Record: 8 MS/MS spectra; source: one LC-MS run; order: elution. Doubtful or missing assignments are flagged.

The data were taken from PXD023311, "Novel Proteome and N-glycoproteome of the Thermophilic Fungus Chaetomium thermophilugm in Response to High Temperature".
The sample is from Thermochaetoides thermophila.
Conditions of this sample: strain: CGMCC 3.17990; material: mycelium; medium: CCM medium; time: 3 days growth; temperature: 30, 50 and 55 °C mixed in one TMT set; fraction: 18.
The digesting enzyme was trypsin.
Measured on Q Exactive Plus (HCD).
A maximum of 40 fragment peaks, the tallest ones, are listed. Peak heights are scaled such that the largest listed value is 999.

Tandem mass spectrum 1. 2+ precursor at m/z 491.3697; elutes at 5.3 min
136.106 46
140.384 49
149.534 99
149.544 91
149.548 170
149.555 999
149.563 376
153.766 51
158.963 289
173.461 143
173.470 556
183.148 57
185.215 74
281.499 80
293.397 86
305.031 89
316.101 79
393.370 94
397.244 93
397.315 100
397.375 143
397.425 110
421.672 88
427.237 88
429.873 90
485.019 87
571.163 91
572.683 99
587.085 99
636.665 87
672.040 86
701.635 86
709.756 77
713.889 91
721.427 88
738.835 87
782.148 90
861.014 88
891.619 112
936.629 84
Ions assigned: no assignments
Proposed sequence: unidentified
Observed mass: 980.725 Da

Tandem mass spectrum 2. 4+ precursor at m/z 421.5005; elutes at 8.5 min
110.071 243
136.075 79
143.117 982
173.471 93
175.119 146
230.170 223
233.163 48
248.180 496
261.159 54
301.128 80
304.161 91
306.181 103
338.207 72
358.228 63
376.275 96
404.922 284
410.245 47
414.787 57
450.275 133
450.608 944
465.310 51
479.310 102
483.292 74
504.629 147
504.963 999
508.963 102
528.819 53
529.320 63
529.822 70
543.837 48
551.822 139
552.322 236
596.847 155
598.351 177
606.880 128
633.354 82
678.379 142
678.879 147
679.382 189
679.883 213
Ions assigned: no assignments
Proposed sequence: no confident match
Observed mass: 1681.973 Da

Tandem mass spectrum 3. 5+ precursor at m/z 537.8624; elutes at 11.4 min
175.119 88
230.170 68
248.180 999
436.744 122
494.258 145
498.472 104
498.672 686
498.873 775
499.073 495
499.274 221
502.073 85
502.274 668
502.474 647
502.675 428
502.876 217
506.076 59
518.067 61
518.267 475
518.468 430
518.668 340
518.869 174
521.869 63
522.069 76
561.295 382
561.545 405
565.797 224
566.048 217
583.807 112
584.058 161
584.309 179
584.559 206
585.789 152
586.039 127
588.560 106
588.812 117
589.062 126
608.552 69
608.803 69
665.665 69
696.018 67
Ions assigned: no assignments
Proposed sequence: no confident match
Observed mass: 2684.276 Da

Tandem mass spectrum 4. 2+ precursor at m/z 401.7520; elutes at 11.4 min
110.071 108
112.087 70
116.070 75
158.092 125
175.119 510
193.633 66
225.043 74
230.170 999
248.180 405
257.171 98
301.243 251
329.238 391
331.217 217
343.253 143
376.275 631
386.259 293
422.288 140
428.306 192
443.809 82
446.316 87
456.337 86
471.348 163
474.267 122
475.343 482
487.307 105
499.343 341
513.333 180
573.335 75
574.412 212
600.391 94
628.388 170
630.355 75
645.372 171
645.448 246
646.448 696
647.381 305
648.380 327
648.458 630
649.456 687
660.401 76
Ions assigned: no assignments
Proposed sequence: none found
Observed mass: 801.489 Da

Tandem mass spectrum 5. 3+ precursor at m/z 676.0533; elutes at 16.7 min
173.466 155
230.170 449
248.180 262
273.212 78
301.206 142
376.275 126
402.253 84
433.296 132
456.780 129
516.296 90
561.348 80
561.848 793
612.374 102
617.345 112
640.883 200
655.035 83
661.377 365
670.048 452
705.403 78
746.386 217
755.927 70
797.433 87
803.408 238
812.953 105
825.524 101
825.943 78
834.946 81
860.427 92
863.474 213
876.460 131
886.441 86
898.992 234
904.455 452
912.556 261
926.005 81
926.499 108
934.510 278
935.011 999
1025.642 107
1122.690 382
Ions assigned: no assignments
Proposed sequence: unknown
Observed mass: 2025.138 Da

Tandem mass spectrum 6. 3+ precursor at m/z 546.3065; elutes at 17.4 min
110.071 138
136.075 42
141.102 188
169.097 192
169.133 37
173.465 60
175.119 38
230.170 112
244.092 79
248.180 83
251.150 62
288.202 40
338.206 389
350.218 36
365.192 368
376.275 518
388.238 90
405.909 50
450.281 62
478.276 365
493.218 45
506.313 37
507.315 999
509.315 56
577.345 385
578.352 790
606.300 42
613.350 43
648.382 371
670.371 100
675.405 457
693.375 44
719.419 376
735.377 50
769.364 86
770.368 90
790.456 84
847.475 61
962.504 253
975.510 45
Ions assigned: no assignments
Proposed sequence: unknown
Observed mass: 1635.898 Da
Several fragments fit a peptide of similar m/z: (tmt)-SAPQGPVYLC(cam)ASR [z=3] - 175.119: y1; 388.238: b2; 493.218: y4; 606.300: y5; 613.350: b4; 670.371: b5; 769.364: y6

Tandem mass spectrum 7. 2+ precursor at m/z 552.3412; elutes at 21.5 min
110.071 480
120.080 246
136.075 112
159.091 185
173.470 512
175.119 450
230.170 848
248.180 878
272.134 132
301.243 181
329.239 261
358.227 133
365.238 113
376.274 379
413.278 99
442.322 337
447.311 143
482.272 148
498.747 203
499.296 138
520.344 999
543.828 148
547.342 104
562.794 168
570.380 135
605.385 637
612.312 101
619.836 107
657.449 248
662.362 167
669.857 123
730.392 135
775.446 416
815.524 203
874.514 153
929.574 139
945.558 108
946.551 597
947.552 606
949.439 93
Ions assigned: no assignments
Proposed sequence: unknown
Observed mass: 1102.668 Da

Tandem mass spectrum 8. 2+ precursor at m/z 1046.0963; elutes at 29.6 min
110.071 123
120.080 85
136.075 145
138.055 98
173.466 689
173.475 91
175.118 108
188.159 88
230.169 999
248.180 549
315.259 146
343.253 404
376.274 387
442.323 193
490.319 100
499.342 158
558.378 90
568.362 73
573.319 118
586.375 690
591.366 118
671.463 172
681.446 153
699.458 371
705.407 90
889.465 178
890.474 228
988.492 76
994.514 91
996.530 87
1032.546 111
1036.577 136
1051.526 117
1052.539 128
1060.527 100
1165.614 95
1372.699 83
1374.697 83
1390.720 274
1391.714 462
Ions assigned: no assignments
Proposed sequence: not identified
Observed mass: 2090.178 Da